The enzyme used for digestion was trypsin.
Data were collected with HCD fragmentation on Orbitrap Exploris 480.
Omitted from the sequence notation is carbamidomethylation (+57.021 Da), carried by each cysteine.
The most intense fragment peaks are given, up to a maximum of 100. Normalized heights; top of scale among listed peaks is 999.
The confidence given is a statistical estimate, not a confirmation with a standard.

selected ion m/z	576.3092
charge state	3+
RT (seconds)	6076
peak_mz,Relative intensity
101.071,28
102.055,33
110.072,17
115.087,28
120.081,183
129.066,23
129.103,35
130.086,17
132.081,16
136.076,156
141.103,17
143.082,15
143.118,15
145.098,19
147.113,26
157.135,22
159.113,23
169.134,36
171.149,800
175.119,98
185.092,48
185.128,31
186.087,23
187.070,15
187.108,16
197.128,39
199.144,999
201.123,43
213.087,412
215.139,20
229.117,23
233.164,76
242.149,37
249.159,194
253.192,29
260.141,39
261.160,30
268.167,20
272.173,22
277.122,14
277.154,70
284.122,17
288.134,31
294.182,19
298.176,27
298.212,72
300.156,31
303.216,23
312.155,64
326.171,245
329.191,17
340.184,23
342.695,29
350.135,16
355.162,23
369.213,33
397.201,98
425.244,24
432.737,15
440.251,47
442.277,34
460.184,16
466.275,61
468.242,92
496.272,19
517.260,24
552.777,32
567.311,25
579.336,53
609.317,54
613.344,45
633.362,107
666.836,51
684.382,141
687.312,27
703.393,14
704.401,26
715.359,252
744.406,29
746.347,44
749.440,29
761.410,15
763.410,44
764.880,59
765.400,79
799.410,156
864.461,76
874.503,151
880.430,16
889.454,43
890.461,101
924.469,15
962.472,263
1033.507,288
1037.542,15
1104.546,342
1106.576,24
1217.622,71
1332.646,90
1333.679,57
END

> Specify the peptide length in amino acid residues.
It has 15 residues.

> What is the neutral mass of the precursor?
Computed: 1725.906 Da. Method: (m/z − 1.00728) × 3.

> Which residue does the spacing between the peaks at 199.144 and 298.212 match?
The spacing of 99.068 matches valine (V), whose residue mass is 99.068.

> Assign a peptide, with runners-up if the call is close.
VVVPDIAAYDAFYKR (99%)

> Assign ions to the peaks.
AA-CO internal 115.087
immonium F 120.081
immonium Y 136.076
AA internal 143.082
IA-CO internal 157.135
VP-CO internal 169.134
a(2) 171.149
y(1) 175.119
PD-CO internal 185.092
IA internal 185.128
DA internal 187.070
VP internal 197.128
b(2) 199.144
DI-CO internal 201.123
PD internal 213.087
DI internal 229.117
b(3) 298.212
DIA internal 300.156
y(2) 303.216
VPD internal 312.155
PDI internal 326.171
y(5)^2 342.695
AYD internal 350.135
y(3) 466.275
PDIAA internal 468.242
y(8)^2 517.260
y(9)^2 552.777
y(10)^2 609.317
y(4) 613.344
y(11)^2 666.836
y(5) 684.382
y(12)^2 715.359
y(6) 799.410
y(7) 962.472
y(8) 1033.507
y(9) 1104.546
y(10) 1217.622
y(11) 1332.646

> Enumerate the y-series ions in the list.
y1, y2, y3, y4, y5, y6, y7, y8, y9, y10, y11 and y12.

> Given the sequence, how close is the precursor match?
That is an error of -1.9 ppm, since the calculated m/z is 576.3103.

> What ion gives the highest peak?
The peak at m/z 199.144 is assigned to b(2), which represents the first 2 residues (VV), charge 1+.

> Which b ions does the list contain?
b2 and b3.